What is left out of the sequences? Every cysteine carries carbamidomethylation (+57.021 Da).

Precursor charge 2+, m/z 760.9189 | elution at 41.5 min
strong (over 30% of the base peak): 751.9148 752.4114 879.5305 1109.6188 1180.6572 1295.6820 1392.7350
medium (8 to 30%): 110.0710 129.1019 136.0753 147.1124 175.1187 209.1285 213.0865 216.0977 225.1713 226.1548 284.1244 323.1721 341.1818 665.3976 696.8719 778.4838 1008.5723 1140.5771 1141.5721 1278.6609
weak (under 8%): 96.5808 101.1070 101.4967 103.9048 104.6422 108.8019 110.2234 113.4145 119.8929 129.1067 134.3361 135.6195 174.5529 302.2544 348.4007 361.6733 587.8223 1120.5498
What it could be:
- KPDATETLYTLIR [secure]
Modified residues: none
Error: -0.9 ppm
Cleavages seen: 10 of 12
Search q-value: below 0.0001
Precursor neutral mass: 1519.823 Da
Order taken from the database: Y9-T10
Ions assigned:
y1 +R	175.1187
y5	665.3976
y6 +L	778.4838
y7 +T	879.5305
y8 +E	1008.5723
y9 +T	1109.6188
y10 +A	1180.6572
y11 +D	1295.6820
y12 +P	1392.7350
y12^2	696.8719
b2 +KP	226.1548
b3 +D	341.1818
b10	1120.5498
y11-NH3	1278.6609
b2-NH3	209.1285
b3-H2O	323.1721
a1	101.1070
prec-H2O^2	751.9148
prec-NH3^2	752.4114
internal PD	213.0865
internal PDA	284.1244
Y immonium	136.0753

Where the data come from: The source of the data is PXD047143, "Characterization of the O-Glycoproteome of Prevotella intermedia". Sample from Prevotella intermedia ATCC 25611 = DSM 20706. Conditions of this sample: strain: ATCC 25611. Proteins were cut into peptides with trypsin. Spectra were acquired on Orbitrap Fusion Lumos.